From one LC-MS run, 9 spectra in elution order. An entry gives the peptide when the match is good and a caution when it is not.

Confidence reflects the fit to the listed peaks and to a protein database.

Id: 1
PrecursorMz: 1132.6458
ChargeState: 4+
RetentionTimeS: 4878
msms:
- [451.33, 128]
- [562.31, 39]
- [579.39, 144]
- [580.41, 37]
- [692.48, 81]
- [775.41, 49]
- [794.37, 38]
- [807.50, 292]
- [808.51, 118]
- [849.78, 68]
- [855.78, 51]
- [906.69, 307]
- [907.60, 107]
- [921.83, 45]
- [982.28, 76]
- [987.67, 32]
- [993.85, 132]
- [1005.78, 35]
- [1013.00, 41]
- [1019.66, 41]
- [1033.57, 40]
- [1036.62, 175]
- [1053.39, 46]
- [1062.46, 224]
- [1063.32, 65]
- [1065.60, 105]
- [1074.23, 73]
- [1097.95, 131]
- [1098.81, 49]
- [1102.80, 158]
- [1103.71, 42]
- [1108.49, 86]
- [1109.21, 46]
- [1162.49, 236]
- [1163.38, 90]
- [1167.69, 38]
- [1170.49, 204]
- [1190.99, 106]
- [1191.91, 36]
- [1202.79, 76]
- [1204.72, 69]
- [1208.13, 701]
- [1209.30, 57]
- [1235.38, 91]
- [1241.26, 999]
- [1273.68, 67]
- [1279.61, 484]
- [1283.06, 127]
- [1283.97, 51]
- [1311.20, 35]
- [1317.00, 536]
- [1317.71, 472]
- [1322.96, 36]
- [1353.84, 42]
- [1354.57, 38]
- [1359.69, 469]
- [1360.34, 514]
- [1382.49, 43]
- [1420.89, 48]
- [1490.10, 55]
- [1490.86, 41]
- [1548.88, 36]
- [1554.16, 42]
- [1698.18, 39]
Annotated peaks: 451.33 y1 +K(+304.21), 579.39 y2 +Q, 692.48 y3 +L, 807.50 y4 +D, 906.69 y5 +V, 1019.66 y6 +L, 1204.72 y8 +AN, 1420.89 y10 +SE, 1548.88 y12 +GA, 1074.23 y18 2+, 1102.80 y19 2+ +G, 1698.18 b10, 1005.78 b13 2+ +NPT, 1062.46 b14 2+ +I, 1097.95 b15 2+ +A, 1162.49 b16 2+ +E, 1190.99 b17 2+ +G, 1283.06 b19 2+ +PS, 1490.10 b23 2+, 993.85 b23 3+, 1554.16 b25 2+ +GA, 1036.62 b25 3+, 1108.49 b27 3+ +SE, 1208.13 b30 3+ +ANL, 1317.00 b33 3+ +VDL, 1359.69 b34 3+ +Q, 562.31 y2-NH3, 580.41 y2 M+1, 808.51 y4 M+1, 907.60 y5 M+1
Proposed peptide: (+304.21)-RK(+304.21)PVLPALTINPTIAEGPSPTSEGASEANLVDLQK(+304.21) selected as M+1
Confidence: 0.65
Runners-up: (+304.21)-RK(+304.21)PVLPALTIN(+0.98)PTIAEGPSPTSEGASEANLVDLQK(+304.21) (confidence 0.15)
Either deamidation, or the instrument picked a heavier isotope.
Observed mass: 4526.554 Da (M+1 peak)

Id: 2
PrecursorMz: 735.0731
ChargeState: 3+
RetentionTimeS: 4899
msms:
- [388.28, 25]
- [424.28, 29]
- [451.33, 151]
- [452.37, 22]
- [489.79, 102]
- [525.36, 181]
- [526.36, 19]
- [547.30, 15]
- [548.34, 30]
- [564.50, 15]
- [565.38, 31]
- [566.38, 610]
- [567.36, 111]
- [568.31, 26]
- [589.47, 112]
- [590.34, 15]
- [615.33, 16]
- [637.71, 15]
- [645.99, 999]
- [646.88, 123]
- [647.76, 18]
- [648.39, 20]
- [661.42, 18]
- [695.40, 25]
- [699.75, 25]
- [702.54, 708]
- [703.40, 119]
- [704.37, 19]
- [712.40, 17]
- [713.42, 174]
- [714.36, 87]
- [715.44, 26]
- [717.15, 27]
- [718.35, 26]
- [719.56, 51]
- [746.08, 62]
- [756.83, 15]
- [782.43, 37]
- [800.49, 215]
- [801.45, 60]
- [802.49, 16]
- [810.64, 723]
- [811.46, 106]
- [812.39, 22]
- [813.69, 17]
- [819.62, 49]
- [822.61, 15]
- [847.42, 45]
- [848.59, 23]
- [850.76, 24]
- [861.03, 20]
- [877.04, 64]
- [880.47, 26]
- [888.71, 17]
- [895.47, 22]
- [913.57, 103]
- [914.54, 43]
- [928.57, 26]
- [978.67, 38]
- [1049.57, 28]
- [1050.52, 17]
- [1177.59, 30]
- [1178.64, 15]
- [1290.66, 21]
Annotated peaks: 451.33 y1 +K(+304.21), 566.38 y2 +N(+0.98), 713.42 y3 +F, 800.49 y4 +S, 913.57 y5 +L, 648.39 b4, 719.56 b5 +A, 847.42 b6 +Q, 978.67 b7 +M, 489.79 b7 2+, 1049.57 b8 +A, 525.36 b8 2+, 1177.59 b9 +Q, 589.47 b9 2+, 1290.66 b10 +I, 645.99 b10 2+, 702.54 b11 2+ +L, 746.08 b12 2+ +S, 877.04 b14 2+ +FN(+0.98), 548.34 y2-H2O, 695.40 y3-H2O, 782.43 y4-H2O, 895.47 y5-H2O, 810.64 b13-H2O 2+, 452.37 y1 M+1, 567.36 y2 M+1, 714.36 y3 M+1, 801.45 y4 M+1, 848.59 b6 M+1, 914.54 y5 M+1, 1050.52 b8 M+1, 1178.64 b9 M+1
Proposed peptide: (+304.21)-GNTAAQMAQILSFN(+0.98)K(+304.21)
Confidence: 0.98
Runners-up: nothing close
Elemental formula: C84[13C]14H161N21[15N]4O29S; Backbone bonds with an ion: 11 of 14; Observed mass: 2202.197 Da

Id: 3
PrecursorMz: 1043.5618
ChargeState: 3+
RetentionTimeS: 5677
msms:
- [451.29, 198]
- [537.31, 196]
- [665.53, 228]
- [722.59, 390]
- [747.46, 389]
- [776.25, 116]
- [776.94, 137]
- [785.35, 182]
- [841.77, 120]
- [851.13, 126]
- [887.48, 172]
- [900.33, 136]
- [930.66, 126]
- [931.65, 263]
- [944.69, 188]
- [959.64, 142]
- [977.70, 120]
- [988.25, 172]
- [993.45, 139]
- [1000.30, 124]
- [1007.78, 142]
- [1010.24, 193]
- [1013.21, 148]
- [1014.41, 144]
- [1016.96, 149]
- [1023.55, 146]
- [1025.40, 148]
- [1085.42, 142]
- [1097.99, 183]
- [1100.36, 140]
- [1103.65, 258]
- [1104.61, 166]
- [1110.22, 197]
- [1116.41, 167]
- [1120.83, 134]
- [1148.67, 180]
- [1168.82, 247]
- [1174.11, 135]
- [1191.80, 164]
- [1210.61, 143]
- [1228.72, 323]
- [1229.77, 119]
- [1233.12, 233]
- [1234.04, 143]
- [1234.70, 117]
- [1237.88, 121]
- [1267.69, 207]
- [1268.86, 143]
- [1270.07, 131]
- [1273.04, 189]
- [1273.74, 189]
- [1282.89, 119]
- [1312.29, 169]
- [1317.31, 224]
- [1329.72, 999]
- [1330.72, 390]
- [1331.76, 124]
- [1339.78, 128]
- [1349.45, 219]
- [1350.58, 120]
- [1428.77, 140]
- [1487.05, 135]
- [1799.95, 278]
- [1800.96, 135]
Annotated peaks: 537.31 y5, 747.46 y7 +PI, 931.65 y9 +AL, 1103.65 y11 +GD, 1329.72 y13 +PE, 665.53 y13 2+, 1428.77 y14 +V, 1007.78 y20 2+, 1228.72 b8, 722.59 b10 2+ +NT, 851.13 b13 2+ +SGL, 1799.95 b14 +V, 1191.80 b20 2+, 1104.61 y11 M+1, 1229.77 b8 M+1, 1330.72 y13 M+1, 1800.96 b14 M+1
Proposed peptide: (+304.21)-LTFFNSTLNTSGLVPEGDALPIPGAHR
Confidence: 0.90
Runners-up: nothing close
Elemental formula: C135[13C]7H223N35[15N]2O42; Backbone bonds with an ion: 9 of 26; Observed mass: 3127.664 Da

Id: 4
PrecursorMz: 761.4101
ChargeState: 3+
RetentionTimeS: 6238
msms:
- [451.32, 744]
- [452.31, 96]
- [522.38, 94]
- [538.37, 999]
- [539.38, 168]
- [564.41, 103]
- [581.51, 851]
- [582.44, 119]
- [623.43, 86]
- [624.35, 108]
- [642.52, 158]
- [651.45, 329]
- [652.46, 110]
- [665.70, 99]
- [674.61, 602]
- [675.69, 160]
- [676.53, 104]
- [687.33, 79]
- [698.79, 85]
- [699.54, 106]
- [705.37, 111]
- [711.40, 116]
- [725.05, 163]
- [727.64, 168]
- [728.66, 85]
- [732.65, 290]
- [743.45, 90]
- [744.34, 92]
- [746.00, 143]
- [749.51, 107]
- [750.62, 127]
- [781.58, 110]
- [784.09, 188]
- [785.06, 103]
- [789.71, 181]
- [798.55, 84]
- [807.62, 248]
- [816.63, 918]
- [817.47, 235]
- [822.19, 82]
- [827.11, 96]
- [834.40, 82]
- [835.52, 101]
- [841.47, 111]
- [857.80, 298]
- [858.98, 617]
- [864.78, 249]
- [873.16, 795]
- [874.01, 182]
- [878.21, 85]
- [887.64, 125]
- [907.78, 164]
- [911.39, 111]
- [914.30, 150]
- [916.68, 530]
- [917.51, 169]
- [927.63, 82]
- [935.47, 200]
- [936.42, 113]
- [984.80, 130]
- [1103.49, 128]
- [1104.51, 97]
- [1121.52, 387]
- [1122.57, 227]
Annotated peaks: 451.32 y1 +K(+304.21), 538.37 y2 +S, 651.45 y3 +L, 750.62 y4 +V, 581.51 y7 2+ +PWQ, 674.61 y8 2+ +W, 725.05 y9 2+ +T, 789.71 y10 2+ +E, 984.80 y14 2+, 705.37 b7, 834.40 b8 +E, 935.47 b9 +T, 1121.52 b10 +W, 816.63 b14 2+, 873.16 b15 2+ +L, 916.68 b16 2+ +S, 687.33 b7-H2O, 1103.49 b10-H2O, 452.31 y1 M+1, 539.38 y2 M+1, 652.46 y3 M+1, 936.42 b9 M+1, 1104.51 b10-H2O M+1, 1122.57 b10 M+1
Proposed peptide: NSLFGSVETWPWQVLSK(+304.21)
Confidence: 0.99
Runners-up: nothing close
Elemental formula: C101[13C]7H161N23[15N]2O29; Backbone bonds with an ion: 9 of 16; Observed mass: 2281.208 Da

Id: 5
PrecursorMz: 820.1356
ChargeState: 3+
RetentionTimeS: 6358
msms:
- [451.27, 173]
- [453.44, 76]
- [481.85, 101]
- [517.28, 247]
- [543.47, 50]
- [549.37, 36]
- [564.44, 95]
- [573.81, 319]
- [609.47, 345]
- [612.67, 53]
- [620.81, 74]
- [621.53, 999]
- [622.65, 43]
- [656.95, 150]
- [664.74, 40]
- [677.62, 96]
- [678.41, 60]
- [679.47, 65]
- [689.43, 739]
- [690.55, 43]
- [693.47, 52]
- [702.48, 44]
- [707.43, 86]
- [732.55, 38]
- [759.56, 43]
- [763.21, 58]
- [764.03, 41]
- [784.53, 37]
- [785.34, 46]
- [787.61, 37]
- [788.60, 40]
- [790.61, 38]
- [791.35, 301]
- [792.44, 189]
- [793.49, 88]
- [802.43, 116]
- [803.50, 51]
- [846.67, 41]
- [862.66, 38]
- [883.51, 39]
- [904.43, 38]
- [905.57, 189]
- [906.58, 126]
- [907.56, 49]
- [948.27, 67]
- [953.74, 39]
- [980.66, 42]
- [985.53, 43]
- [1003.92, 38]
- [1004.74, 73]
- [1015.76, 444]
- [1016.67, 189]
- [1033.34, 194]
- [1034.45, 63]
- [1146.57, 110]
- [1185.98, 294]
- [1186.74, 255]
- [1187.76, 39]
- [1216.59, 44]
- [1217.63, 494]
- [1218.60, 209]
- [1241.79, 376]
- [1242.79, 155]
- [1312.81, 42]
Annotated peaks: 451.27 y1 +K(+304.21), 564.44 y2 +L, 693.47 y3 +E, 1241.79 y8, 621.53 y8 2+, 1312.81 y9 +A, 656.95 y9 2+, 702.48 b3 +(+304.21)-SYF, 481.85 b5 2+ +ME, 517.28 b6 2+ +A, 1146.57 b7 +I, 573.81 b7 2+, 1217.63 b8 +A, 609.47 b8 2+, 883.51 b13 2+, 1004.74 b15 2+ +EL, 1218.60 b8 M+1, 1242.79 y8 M+1
Proposed peptide: (+304.21)-SYFMEAIAPPLLQELK(+304.21)
Confidence: 0.99
Runners-up: nothing close
Elemental formula: C103[13C]14H186N20[15N]4O30S; Backbone bonds with an ion: 8 of 15; Observed mass: 2457.385 Da

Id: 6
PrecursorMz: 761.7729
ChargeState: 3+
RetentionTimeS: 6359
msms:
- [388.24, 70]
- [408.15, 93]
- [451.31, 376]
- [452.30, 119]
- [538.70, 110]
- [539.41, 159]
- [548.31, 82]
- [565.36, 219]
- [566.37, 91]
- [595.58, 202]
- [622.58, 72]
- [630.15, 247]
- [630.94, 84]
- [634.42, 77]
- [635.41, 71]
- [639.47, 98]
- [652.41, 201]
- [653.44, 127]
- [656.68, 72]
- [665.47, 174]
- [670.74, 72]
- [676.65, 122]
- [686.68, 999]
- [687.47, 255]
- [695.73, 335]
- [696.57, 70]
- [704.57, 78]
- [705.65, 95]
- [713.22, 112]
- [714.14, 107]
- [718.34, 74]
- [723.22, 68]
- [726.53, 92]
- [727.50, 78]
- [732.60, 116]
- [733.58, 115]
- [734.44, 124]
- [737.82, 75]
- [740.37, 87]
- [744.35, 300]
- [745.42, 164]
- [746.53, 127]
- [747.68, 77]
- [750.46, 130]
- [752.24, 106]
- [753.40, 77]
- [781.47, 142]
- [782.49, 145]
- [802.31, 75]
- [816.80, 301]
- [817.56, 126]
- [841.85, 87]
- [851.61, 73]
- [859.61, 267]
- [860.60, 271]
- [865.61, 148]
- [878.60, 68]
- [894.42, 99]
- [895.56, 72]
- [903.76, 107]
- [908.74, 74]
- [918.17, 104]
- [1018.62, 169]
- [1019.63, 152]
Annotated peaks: 451.31 y1 +K(+304.21), 565.36 y2 +N, 652.41 y3 +S, 781.47 y4 +E, 894.42 y5 +L, 695.73 b10 2+, 752.24 b11 2+ +L, 816.80 b12 2+ +E, 634.42 y3-H2O, 686.68 b10-H2O 2+, 548.31 y2-NH3 or y7 2+, 595.58 b8 2+ or y8-H2O 2+, 452.30 y1 M+1, 895.56 y5 M+1
Proposed peptide: (+304.21)-SSDLQQILSLLESNK(+304.21)
Confidence: 0.90
Runners-up: nothing close
Elemental formula: C87[13C]14H173N21[15N]4O33; Backbone bonds with an ion: 5 of 14; Observed mass: 2282.297 Da

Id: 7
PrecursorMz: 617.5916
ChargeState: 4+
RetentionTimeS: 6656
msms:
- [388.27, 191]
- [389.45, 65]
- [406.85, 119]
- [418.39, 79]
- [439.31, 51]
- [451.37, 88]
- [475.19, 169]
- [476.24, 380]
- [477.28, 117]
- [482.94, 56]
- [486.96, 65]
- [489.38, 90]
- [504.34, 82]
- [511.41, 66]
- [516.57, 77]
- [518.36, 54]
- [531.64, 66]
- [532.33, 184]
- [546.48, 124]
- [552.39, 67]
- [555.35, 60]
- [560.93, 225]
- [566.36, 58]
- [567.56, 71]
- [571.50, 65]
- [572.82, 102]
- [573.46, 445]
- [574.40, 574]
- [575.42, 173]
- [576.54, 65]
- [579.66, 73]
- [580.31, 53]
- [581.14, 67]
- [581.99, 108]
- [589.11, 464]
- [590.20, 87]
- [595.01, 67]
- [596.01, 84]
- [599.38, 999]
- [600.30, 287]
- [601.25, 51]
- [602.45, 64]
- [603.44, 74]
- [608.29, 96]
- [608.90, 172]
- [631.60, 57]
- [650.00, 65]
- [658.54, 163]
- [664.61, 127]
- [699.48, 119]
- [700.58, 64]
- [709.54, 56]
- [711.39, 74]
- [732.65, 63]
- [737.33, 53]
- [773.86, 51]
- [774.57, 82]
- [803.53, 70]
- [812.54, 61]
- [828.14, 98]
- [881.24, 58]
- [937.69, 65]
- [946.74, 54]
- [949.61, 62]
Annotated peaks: 476.24 y4, 803.53 y7 +DLV, 828.14 y15 2+, 418.39 b1 +(+304.21)-L, 489.38 b2 +A, 699.48 b4 +PI, 812.54 b5 +L, 477.28 y4 M+1, 700.58 b4 M+1
Proposed peptide: (+304.21)-LAPILC(+57.02)DGTATFVDLVPGFR selected as M+1
Confidence: 0.85
Runners-up: nothing close
Elemental formula: C107[13C]7H181N25[15N]2O31S; Backbone bonds with an ion: 6 of 19; Observed mass: 2466.337 Da (M+1 peak)

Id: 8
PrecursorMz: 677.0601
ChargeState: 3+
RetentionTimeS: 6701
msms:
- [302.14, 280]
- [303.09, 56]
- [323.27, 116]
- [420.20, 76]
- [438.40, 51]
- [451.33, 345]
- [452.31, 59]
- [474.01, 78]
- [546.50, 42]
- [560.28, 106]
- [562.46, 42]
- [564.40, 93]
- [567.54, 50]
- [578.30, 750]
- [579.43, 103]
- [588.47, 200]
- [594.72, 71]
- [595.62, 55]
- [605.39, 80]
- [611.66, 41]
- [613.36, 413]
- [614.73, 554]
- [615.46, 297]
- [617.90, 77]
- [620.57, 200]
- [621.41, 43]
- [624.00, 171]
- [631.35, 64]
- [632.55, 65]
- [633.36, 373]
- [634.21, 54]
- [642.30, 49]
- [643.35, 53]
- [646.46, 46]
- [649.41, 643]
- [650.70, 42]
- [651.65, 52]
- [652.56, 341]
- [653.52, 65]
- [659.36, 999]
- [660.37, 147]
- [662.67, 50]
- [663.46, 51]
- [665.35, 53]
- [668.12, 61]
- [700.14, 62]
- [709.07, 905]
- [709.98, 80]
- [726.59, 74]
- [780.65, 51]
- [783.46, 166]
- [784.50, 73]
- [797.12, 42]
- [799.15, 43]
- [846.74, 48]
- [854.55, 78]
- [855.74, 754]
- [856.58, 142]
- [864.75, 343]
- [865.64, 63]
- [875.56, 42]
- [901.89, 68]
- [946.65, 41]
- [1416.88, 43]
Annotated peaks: 302.14 y2 +PW, 613.36 y5 +PTL, 726.59 y6 +I, 783.46 y7 +G, 854.55 y8 +A, 663.46 b4, 875.56 b6 +IV, 946.65 b7 +A, 588.47 b9 2+ +QT, 624.00 b10 2+ +A, 652.56 b11 2+ +G, 1416.88 b12 +I, 709.07 b12 2+, 864.75 b15 2+ +PTL, 643.35 b11-H2O 2+, 799.15 b14-H2O 2+, 855.74 b15-H2O 2+, 784.50 y7 M+1
Proposed peptide: (+304.21)-IASSIVAQTAGIPTLPW
Confidence: 0.90
Runners-up: nothing close
Elemental formula: C88[13C]7H154N20[15N]2O26; Backbone bonds with an ion: 8 of 16; Observed mass: 2028.158 Da

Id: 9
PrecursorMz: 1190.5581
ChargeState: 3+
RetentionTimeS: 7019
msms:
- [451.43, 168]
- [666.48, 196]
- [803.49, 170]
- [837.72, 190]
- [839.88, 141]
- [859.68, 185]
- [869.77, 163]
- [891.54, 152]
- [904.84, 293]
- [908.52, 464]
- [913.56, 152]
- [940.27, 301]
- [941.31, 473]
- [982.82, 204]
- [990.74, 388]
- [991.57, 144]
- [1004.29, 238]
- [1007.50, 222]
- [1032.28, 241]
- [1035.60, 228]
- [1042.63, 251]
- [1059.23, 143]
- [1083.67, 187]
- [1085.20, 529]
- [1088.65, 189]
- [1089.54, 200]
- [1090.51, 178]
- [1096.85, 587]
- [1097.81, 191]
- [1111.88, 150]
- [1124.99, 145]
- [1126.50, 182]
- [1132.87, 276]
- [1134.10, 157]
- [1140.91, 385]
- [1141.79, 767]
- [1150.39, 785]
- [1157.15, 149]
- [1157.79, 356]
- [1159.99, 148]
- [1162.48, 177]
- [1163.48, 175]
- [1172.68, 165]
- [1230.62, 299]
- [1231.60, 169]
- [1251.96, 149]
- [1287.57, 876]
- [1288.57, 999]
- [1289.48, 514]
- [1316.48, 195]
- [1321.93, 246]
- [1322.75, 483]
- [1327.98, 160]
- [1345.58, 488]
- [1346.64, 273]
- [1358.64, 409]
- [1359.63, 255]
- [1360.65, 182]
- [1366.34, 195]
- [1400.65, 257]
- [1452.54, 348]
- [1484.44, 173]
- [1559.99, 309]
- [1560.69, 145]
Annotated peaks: no ion series assigned
Proposed peptide: no reliable match
Observed mass: 3568.652 Da

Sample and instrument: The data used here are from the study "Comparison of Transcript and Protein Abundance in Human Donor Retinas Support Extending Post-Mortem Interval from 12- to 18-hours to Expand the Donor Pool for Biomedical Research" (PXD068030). The analysed material came from Homo sapiens. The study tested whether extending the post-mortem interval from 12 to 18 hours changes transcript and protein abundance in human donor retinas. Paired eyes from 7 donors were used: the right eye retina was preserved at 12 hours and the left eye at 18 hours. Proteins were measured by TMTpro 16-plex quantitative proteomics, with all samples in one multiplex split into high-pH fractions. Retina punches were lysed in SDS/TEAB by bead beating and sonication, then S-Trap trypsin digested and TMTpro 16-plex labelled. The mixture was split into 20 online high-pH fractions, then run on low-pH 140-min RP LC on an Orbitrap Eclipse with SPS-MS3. The digest was prepared with trypsin. Precursors were fragmented using CID; instrument: Orbitrap Eclipse. Fragment m/z values are accurate only to about 0.5.